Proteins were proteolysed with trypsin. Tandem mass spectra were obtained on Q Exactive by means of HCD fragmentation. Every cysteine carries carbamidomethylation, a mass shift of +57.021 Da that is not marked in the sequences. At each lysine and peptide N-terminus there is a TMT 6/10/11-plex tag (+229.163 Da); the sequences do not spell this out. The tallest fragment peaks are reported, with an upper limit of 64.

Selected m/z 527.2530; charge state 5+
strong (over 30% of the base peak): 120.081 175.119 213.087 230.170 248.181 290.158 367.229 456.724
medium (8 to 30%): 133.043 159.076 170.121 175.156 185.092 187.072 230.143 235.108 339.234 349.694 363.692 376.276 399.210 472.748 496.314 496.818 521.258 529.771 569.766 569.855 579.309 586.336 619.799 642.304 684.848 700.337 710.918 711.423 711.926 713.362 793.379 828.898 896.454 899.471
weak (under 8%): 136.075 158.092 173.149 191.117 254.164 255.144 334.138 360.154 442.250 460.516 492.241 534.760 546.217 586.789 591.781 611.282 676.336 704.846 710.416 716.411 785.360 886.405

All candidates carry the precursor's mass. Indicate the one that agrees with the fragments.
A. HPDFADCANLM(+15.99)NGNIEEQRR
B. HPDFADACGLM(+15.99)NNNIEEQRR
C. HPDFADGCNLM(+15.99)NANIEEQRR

B

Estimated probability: 90%
Matched peaks: 367.23 b1+ | 230.17 whole tag | 290.16 b3++ | 456.72 b6++ | 120.08 immonium F | 175.12 y1+ | 213.09 internal PD | 339.23 a1+ | 579.31 b3+ | 133.04 immonium C(cam) | 363.69 b4++ | 185.09 internal PD-CO | 230.14 y3++ | 399.21 b5++ | 521.26 y8-NH3++ | 187.07 internal AD | 700.34 y5-NH3+ | 159.08 internal AD-CO | 529.77 y8++ | 472.75 y7++ | 586.79 y9++ | 334.14 internal DFA | 360.15 internal PDF | 442.25 y3-NH3+ | 158.09 y1-NH3+ | 546.22 internal PDFAD | 492.24 b7++